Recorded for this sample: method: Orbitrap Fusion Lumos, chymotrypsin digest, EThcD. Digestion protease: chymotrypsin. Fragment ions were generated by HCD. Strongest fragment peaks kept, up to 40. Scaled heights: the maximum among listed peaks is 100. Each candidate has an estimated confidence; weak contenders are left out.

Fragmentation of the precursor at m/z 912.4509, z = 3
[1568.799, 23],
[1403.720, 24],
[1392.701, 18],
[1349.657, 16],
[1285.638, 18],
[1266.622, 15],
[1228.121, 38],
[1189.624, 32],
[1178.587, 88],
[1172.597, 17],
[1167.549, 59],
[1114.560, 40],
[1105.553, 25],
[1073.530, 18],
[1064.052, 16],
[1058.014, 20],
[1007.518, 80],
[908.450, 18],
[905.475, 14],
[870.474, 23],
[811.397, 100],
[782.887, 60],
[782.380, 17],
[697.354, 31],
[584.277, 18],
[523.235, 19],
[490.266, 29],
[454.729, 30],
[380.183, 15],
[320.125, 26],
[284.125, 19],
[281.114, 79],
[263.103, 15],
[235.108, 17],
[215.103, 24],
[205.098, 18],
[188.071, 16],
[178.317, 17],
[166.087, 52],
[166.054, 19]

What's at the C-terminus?
Phenylalanine [F].

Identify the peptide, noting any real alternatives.
GGDPEKINPVC(cam)PADLVIDHSIQVDF
How sure: almost certain

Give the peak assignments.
[(166.087, "y1"), (281.114, "y2"), (380.183, "y3"), (1073.530, "y9"), (1172.597, "y10"), (1568.799, "y14"), (697.354, "b7"), (811.397, "b8"), (908.450, "b9"), (454.729, "b9++"), (1007.518, "b10"), (1167.549, "b11"), (782.380, "b15++"), (1058.014, "b20++"), (1114.560, "b21++"), (1178.587, "b22++"), (1228.121, "b23++"), (1285.638, "b24++"), (263.103, "y2-H2O"), (284.125, "b6-NH3++"), (1105.553, "b21-H2O++"), (215.103, "internal-VD")]

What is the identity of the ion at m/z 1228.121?
At m/z 1228.121: b23++, corresponding to the first 23 residues (GGDPEKINPVCPADLVIDHSIQV), charge 2+.

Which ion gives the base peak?
At m/z 811.397 the ion is b8, which denotes the first 8 residues (GGDPEKIN), charge 1+.